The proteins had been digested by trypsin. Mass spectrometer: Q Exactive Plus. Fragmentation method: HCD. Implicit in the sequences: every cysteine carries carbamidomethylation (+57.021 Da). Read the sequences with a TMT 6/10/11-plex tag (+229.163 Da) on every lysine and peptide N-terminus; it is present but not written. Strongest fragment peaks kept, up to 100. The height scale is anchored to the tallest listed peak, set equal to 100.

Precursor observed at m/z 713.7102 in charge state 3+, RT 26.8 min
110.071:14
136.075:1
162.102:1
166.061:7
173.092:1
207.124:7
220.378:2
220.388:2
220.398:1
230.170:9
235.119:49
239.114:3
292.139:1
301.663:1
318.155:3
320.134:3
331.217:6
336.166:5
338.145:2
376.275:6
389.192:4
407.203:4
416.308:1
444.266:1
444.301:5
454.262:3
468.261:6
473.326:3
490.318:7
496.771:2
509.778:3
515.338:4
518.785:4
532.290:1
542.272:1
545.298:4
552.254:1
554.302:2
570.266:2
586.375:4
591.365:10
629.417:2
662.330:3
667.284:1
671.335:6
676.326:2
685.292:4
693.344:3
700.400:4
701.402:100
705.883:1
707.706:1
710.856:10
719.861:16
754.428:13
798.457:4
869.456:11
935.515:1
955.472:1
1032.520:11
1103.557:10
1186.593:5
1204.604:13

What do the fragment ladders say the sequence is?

A neutral mass of 2138.109 Da follows from the precursor at m/z 713.7102 with charge 3+.

y fragments, read from the C-terminus, starting with one water and one proton (19.018):
y1 376.275: +357.257 = K(+229.16)
y2 490.318: +114.043 = N
y3 591.365: +101.047 = T
y4 754.428: +163.063 = Y
y5 869.456: +115.028 = D
y6 1032.520: +163.064 = Y
y7 1103.557: +71.037 = A
y8 1204.604: +101.047 = T
Spacing between the final y ion and MH+: 934.51 = an unassigned stretch

The b-ion series, read from the N-terminus, with a start of 1.007 (one proton):
b1 331.217: +330.210 = T with the terminal +229.16
b2 444.301: +113.084 = L/I
b3 515.338: +71.037 = A
b4 586.375: +71.037 = A
b5 701.402: +115.027 = D
b6 798.457: +97.055 = P
b7 935.515: +137.058 = H

The match is the peptide TIAADPHTAYDYTNK. Its calculated mass is 2138.105 Da. Note that the steps do not separate L from I.

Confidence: almost certain
Fragment annotation:
376.275 y1
490.318 y2
591.365 y3
754.428 y4
869.456 y5
1032.520 y6
1103.557 y7
1204.604 y8
671.335 y9++
719.861 y10++
331.217 b1
444.301 b2
515.338 b3
586.375 b4
701.402 b5
798.457 b6
935.515 b7
468.261 b7++
518.785 b8++
554.302 b9++
693.344 b11++
1186.593 y8-H2O
662.330 y9-H2O++
710.856 y10-H2O++
509.778 b8-H2O++
545.298 b9-H2O++
416.308 a2
707.706 precursor-H2O+++
173.092 internal TA
207.124 internal PH-CO
235.119 internal PH
239.114 internal HT
318.155 internal PHT-H2O
336.166 internal PHT
407.203 internal PHTA
570.266 internal PHTAY
685.292 internal PHTAYD
110.071 imm(H)
136.075 imm(Y)
230.170 tag ion